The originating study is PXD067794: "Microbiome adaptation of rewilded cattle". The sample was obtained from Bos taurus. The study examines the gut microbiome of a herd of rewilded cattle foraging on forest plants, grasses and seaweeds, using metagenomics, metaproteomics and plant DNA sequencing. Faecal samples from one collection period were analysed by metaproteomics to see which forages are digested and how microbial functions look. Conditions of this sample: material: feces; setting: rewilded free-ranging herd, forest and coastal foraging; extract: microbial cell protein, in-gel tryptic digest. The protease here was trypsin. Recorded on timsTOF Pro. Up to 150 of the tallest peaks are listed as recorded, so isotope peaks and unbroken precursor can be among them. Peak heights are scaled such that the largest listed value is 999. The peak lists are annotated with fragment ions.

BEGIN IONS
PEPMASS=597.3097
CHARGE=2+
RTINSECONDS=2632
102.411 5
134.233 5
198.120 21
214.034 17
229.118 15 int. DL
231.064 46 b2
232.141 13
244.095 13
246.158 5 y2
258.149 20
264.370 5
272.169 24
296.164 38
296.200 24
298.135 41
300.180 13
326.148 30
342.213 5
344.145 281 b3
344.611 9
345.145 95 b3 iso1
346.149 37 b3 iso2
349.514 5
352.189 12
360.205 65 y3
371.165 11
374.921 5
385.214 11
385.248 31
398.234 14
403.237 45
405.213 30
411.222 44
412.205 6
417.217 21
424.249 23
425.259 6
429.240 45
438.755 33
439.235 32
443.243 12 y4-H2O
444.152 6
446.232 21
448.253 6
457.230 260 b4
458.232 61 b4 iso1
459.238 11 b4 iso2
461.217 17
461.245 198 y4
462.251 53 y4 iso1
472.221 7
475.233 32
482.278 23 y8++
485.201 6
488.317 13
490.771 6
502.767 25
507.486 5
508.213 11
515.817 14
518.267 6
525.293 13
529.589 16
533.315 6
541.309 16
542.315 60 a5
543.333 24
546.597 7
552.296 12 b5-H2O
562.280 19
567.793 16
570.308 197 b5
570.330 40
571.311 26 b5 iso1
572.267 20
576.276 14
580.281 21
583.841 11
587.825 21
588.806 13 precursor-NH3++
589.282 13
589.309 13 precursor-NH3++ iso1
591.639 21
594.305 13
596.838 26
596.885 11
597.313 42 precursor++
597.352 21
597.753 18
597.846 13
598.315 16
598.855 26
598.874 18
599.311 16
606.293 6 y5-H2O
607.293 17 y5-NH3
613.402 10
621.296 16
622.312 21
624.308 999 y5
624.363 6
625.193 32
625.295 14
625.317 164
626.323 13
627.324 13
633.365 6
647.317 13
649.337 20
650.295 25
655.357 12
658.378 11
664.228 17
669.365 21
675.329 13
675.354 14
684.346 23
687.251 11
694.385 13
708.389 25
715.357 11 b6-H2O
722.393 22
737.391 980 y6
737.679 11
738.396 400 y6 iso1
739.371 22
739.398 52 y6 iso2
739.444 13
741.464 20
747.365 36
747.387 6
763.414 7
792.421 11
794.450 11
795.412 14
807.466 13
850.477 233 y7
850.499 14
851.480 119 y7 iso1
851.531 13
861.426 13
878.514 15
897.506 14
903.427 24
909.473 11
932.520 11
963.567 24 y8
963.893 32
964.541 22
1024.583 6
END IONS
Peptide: DDLLLYTNAR [near certain]
Chemical formula: C52H84N14O18
Calculated mass: 1192.6088 Da
Mass error: -3.3 ppm
Share of listed intensity explained: 67%
Cleavages seen: 7 of 9
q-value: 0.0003
Protein match: Olfactomedin 4 (OLFM4, F1MVJ8)
Position in protein: 340-349
Taxon: Bos taurus
Order taken from the database: A9-R10